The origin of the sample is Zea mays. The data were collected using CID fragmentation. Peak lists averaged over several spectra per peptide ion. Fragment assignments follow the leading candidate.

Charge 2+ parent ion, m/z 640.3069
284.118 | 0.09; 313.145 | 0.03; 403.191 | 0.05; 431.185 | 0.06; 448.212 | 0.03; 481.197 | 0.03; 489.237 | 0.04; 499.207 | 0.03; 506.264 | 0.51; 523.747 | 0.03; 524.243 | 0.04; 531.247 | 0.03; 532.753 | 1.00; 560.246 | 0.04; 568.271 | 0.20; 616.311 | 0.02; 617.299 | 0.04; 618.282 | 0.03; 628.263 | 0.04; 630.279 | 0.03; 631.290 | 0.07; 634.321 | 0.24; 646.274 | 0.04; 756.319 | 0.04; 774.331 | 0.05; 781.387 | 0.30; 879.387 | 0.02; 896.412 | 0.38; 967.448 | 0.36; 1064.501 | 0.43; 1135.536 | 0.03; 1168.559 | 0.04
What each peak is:
532.753,y9++
506.264,y4
1064.501,y9
896.412,y7
967.448,y8
781.387,y6
634.321,y5
568.271,y10++
284.118,internal PAD
631.290,parent-H2O++
431.185,internal PADF
774.331,b8
489.237,y4-NH3
756.319,b8-H2O
617.299,y5-NH3
646.274,b7
524.243,y9-NH3++
628.263,b7-H2O
523.747,y9-H2O++
481.197,b6-H2O
313.145,b4
1135.536,y10
618.282,a7
499.207,b6
616.311,y5-H2O
879.387,y7-NH3
Proposed sequence: GSAPADFQPSFR (99%)
Calculated mass: 1278.5993 Da; Order not fixed by the main ion series: G1-S2, P9-R12